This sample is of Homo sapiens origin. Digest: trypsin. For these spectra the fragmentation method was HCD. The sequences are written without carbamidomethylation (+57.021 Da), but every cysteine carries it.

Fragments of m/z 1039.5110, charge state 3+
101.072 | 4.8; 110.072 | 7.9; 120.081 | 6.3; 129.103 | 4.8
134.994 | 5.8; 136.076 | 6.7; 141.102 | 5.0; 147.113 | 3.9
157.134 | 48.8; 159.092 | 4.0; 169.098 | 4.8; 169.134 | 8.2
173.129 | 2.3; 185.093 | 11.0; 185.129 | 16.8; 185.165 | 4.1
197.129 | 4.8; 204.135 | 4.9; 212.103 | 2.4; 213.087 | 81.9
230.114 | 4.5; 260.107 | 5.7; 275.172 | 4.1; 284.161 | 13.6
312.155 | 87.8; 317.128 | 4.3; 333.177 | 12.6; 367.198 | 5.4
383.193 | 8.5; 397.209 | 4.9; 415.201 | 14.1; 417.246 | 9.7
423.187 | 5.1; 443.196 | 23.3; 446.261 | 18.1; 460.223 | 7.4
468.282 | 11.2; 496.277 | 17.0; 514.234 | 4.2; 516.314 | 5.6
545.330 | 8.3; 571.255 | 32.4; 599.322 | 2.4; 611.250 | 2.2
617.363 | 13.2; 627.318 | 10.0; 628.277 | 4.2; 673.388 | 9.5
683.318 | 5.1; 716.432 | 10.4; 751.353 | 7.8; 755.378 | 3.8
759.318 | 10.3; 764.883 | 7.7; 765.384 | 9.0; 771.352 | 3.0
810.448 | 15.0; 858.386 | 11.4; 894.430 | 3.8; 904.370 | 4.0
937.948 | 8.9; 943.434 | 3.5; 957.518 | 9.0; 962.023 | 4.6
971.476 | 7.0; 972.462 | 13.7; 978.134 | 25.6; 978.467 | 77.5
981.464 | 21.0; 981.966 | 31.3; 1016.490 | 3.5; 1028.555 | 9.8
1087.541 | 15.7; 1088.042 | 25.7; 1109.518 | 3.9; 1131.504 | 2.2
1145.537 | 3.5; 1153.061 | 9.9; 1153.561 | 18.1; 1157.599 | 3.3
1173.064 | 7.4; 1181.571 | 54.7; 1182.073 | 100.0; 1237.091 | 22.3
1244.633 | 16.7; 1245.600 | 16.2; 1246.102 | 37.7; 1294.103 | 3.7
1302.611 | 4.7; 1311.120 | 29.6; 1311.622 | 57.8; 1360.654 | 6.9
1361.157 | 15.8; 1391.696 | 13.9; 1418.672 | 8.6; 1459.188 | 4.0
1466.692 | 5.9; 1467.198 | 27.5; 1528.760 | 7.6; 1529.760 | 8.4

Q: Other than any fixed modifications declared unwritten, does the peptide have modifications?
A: None to report.

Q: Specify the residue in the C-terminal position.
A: It is lysine (K).

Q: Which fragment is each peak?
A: 147.113 [y1], 333.177 [y3], 446.261 [y4], 545.330 [y5], 673.388 [y6], 810.448 [y7], 957.518 [y8], 1028.555 [y9], 1157.599 [y10], 1244.633 [y11], 1391.696 [y12], 1528.760 [y13], 764.883 [y13^2], 894.430 [y15^2], 937.948 [y16^2], 981.464 [y17^2], 1087.541 [y19^2], 1153.061 [y20^2], 1181.571 [y21^2], 1245.600 [y22^2], 1311.120 [y23^2], 1360.654 [y24^2], 1466.692 [y26^2], 978.134 [y26^3], 185.129 [b2], 397.209 [b4], 496.277 [b5], 627.318 [b6], 755.378 [b7], 943.434 [b9], 129.103 [y1-18], 972.462 [y17-18^2], 1173.064 [y21-17^2], 1237.091 [y22-17^2], 1302.611 [y23-17^2], 157.134 [a2], 468.282 [a5], 599.322 [a6], 312.155 [PDV internal], 317.128 [MQG internal], 443.196 [PDVM internal], 571.255 [PDVMQ internal], 628.277 [PDVMQG internal], 101.072 [Q immonium], 110.072 [H immonium], 120.081 [F immonium], 765.384 [y13^2 M+1], 978.467 [y26^3 M+1], 981.966 [y17^2 M+1], 1088.042 [y19^2 M+1], 1153.561 [y20^2 M+1], 1182.073 [y21^2 M+1], 1246.102 [y22^2 M+1], 1311.622 [y23^2 M+1], 1361.157 [y24^2 M+1], 1529.760 [y13 M+1]

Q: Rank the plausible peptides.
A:
#1 ALPDVMQGMVLSSMQHFSEAFHQVLGEK (99%)